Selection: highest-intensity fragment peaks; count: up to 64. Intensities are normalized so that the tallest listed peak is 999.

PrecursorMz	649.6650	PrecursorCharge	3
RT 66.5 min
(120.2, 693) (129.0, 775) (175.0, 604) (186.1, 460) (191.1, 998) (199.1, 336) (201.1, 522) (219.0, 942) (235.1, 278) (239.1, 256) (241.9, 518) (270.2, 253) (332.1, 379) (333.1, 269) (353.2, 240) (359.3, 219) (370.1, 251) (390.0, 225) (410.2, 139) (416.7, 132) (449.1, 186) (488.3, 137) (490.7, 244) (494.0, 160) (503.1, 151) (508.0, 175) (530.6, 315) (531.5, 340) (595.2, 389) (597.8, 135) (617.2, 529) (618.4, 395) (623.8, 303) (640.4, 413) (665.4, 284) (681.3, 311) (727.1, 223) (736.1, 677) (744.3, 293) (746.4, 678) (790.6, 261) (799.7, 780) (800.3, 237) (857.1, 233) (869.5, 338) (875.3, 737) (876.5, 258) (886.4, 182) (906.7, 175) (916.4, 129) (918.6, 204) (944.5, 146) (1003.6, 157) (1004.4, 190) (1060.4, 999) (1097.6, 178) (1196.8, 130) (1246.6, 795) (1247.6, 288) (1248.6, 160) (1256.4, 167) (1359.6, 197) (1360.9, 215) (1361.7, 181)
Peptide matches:
1. FALQQLGEGKEEEELAR	99%
Modified residues: none
Bond coverage: 14 of 16
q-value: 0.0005
Protein match: Transporter (si:ch211-225b11.1, A0A8M1NER2)
Protein positions: 17-33
Annotated peaks: y1+ +R = 175.0 | y3+ +LA = 359.3 | y4+ +E = 488.3 | y5+ +E = 617.2 | y6+ +E = 746.4 | y7+ +E = 875.3 | y9+ +GK = 1060.4 | y9++ = 530.6 | y10++ +E = 595.2 | y11+ +G = 1246.6 | y11++ = 623.8 | y12+ +L = 1359.6 | y13++ +Q = 744.3 | b2+ +FA = 219.0 | b3+ +L = 332.1 | b9+ = 944.5 | a2+ = 191.1 | y11+ M+1 = 1247.6

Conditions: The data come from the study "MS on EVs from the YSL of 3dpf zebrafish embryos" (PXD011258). Sample source (organism): Danio rerio. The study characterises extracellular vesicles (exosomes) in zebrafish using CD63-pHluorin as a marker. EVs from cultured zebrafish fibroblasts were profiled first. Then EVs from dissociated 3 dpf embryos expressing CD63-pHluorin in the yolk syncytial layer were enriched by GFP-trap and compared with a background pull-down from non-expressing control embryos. For digestion, trypsin was used. Acquisition details: instrument LTQ Orbitrap, fragmentation HCD. Expect fragment mass errors of up to 0.5 m/z.